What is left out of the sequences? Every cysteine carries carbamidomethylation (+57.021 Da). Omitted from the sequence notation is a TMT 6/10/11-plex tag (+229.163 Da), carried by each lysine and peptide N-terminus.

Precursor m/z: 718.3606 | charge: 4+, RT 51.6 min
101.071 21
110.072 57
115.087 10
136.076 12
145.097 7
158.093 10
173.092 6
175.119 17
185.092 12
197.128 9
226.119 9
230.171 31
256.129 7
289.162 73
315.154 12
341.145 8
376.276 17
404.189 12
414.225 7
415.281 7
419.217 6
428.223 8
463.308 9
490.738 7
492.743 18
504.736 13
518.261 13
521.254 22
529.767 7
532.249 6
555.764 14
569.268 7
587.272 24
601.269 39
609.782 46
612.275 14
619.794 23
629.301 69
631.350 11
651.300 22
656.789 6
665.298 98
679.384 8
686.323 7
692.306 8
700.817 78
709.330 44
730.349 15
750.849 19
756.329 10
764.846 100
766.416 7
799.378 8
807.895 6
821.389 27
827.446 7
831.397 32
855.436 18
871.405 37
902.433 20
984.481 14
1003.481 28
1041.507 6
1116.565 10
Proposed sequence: CQLSHEGCQAQLLITATTPQDGGR, probability 99%
Precursor error: +4.2 ppm
Share of listed intensity explained: 71%
Bonds covered: 20 of 23
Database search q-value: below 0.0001
Order not fixed by the main ion series: C1-Q2, S4-H5
Identified fragments:
101.071: imm Q
110.072: imm H
145.097: internal TA-CO
158.093: y1-NH3
173.092: internal TA
175.119: y1
226.119: internal PQ
230.171: cleaved tag
289.162: y3
315.154: y6(2+)
341.145: internal PQD
404.189: y4
419.217: b5-H2O(2+)
428.223: b5(2+)
492.743: b6(2+)
518.261: b2
521.254: b7(2+)
532.249: y5
601.269: b8(2+)
612.275: y6-NH3
629.301: y6
631.350: b3
656.789: b9-NH3(2+)
665.298: b9(2+)
692.306: b10-NH3(2+)
700.817: b10(2+)
730.349: y7
756.329: b11-NH3(2+)
764.846: b11(2+)
821.389: b12(2+)
827.446: a5
831.397: y8
855.436: b5
902.433: y9
984.481: b6
1003.481: y10
1041.507: b7
1116.565: y11

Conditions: The specimen is from Mus musculus. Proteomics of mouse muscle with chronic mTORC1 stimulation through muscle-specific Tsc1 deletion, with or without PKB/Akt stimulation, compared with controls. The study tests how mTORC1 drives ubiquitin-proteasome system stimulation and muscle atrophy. enzyme=trypsin. Acquired on Q Exactive HF.